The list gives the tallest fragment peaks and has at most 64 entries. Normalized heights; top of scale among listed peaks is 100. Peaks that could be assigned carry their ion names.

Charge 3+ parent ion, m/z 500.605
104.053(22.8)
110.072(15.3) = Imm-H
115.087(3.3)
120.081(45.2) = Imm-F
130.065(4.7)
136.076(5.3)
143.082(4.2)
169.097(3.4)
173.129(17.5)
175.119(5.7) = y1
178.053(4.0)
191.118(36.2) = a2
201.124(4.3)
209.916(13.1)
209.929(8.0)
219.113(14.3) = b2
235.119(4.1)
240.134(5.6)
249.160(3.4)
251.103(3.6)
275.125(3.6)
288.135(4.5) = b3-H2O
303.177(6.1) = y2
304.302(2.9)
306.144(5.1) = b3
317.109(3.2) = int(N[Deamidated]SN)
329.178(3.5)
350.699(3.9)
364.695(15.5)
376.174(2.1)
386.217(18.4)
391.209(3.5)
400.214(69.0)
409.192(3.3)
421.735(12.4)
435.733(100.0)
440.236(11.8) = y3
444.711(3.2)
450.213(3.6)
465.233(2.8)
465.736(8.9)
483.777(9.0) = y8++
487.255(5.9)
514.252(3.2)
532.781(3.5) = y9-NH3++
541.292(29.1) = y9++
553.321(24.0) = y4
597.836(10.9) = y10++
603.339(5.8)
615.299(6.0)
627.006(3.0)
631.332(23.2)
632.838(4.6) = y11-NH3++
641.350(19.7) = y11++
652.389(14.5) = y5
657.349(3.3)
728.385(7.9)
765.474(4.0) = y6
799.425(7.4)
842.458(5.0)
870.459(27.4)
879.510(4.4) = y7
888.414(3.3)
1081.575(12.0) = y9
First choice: AFSLN[Deamidated]SNLVLHQR (high)
Modified residues: deamidation on N5 | Bonds covered: 11 of 12 | Protein match: Zinc finger protein with KRAB and SCAN domains 1 (ZKSCAN1, P17029) | Protein positions: 413-425 | Taxon: Homo sapiens | Order taken from the database: A1-F2

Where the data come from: Derived from Homo sapiens. Recorded for this sample: strain: U2OS; material: cells; method: Q Exactive HF; fraction: F5. Digestion of the proteins employed trypsin. These are HCD spectra.